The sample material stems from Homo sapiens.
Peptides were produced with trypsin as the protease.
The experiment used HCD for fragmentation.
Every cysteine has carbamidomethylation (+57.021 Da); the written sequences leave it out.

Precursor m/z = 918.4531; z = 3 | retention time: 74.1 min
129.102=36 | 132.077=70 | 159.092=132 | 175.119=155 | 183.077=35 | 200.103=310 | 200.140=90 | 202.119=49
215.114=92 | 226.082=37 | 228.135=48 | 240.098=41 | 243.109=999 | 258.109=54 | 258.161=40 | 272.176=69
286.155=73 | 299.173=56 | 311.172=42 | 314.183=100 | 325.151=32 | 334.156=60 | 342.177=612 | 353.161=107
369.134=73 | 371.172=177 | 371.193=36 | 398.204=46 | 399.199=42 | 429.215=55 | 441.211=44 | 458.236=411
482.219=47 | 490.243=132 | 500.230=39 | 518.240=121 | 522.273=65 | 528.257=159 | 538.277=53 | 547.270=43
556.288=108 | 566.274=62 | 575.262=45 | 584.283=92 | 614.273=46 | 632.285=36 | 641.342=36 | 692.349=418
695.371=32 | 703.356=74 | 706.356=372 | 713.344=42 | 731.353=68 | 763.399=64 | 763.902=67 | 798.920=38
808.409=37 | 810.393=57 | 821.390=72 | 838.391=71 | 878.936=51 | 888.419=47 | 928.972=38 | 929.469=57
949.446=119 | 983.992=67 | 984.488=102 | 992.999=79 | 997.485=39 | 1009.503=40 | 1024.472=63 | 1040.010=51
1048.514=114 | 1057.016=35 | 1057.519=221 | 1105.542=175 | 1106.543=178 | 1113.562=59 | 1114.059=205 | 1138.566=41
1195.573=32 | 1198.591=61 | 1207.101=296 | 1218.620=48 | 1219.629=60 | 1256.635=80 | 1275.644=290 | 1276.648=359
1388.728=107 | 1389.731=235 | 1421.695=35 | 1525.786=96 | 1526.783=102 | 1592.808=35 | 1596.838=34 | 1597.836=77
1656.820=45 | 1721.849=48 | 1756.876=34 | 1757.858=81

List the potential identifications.
1. [Carbamyl]-AQVWLEQVCAHLGLGVQEPHPGER - good, 90%

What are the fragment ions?
- 175.119: y1
- 458.236: y4
- 692.349: y6
- 821.390: y7
- 949.446: y8
- 1048.514: y9
- 1105.542: y10
- 1218.620: y11
- 1275.644: y12
- 1388.728: y13
- 1525.786: y14
- 763.399: y14(2+)
- 1596.838: y15
- 798.920: y15(2+)
- 878.936: y16(2+)
- 1057.016: y19(2+)
- 1113.562: y20(2+)
- 243.109: b2
- 342.177: b3
- 528.257: b4
- 641.342: b5
- 441.211: y4-NH3
- 226.082: b2-NH3
- 325.151: b3-NH3
- 731.353: b12-NH3(2+)
- 215.114: a2
- 314.183: a3
- 200.140: int(QV-CO)
- 228.135: int(QV)
- 240.098: int(EQ-H2O)
- 258.109: int(EQ)
- 258.161: int(VW-CO)
- 286.155: int(VW)
- 369.134: int(CAH)
- 371.193: int(LEQ)
- 429.215: int(WLE)
- 482.219: int(CAHL)
- 518.240: int(PHPGE)
- 159.092: imm W
- 763.902: y14(2+) iso1
- 1106.543: y10 iso1
- 1219.629: y11 iso1
- 1276.648: y12 iso1
- 1526.783: y14 iso1

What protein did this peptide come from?
Nicotinate phosphoribosyltransferase (NAPRT, Q6XQN6), residues 246 to 269.

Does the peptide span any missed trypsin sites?
No, none.